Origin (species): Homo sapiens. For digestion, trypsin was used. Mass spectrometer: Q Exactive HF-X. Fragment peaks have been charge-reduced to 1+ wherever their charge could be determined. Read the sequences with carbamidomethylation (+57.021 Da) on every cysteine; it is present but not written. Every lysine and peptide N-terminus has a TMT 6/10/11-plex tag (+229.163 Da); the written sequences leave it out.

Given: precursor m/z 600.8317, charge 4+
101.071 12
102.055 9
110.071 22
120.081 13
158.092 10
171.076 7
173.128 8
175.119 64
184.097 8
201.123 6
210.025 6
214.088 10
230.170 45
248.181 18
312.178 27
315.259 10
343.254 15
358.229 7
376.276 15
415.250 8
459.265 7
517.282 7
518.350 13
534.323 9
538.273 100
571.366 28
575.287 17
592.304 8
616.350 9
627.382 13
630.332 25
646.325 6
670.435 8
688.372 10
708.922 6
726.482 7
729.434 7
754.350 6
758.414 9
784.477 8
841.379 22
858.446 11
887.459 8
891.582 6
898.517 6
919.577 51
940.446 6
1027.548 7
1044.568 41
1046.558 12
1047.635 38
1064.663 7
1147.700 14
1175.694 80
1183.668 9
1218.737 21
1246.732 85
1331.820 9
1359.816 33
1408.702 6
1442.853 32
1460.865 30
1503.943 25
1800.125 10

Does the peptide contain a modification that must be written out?
No, nothing to report.

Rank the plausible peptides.
QGFKQQALTVSTDPEHR (0.99)

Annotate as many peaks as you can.
y1 175.119; y2 312.178; y4 538.273; y6 754.350; y7 841.379; y8 940.446; b1 358.229; b2 415.250; b4 919.577; b5 1047.635; b6 1175.694; b7 1246.732; b8 1359.816; b9 1460.865; y1-NH3 158.092; b9-H2O 1442.853; a3 534.323; a4 891.582; a6 1147.700; a7 1218.737; a8 1331.820; internal TV-CO 173.128; internal TV 201.123; immonium Q 101.071; immonium E 102.055; immonium H 110.071; immonium F 120.081; whole tag 230.170

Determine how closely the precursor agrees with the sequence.
Against the calculated m/z of 600.8314, the error is +0.6 ppm.

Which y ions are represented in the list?
y1, y2, y4, y6, y7 and y8.